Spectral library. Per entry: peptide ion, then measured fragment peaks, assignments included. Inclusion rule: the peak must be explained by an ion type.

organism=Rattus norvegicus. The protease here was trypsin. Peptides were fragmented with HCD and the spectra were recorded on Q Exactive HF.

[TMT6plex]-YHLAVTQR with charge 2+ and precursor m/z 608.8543
```
101.07   10 = Q immonium
110.07   100 = H immonium
136.08   8 = Y immonium
175.12   29 = y1
230.17   70 = tag ion
687.42   7 = y6
714.42   6 = b4
824.47   8 = y7
```
Assignment confidence: almost certain

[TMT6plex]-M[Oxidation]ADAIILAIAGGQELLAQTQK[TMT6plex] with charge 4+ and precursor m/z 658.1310
```
101.07   14 = Q immonium
230.17   24 = tag ion
376.28   100 = y1
504.33   38 = y2
605.38   58 = y3
634.31   25 = b4
716.42   11 = y4-NH3
733.44   40 = y4
747.39   79 = b5
786.46   12 = y5-H2O
804.48   62 = y5
860.48   78 = b6
917.56   23 = y6
973.57   20 = b7
1044.60   24 = b8
```
Assignment confidence: almost certain

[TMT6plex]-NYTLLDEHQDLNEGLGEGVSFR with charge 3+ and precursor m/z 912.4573
```
110.07   100 = H immonium
175.12   22 = y1
230.17   29 = tag ion
267.11   14 = internal EH
409.22   22 = y3
565.31   31 = y5
672.35   42 = b9(2+)
687.84   13 = y13-H2O(2+)
729.86   99 = b10(2+)
751.38   37 = y7
786.40   23 = b11(2+)
834.50   19 = b5
843.43   24 = b12(2+)
906.79   59 = p-NH3(3+)
921.48   55 = y9
936.45   20 = b14(2+)
949.52   87 = b6
1050.53   30 = y10
1078.57   69 = b7
1164.57   53 = y11
1207.59   51 = b20(2+)
1215.63   14 = b8
1277.65   29 = y12
1392.68   51 = y13
1520.74   26 = y14
```
Assignment confidence: almost certain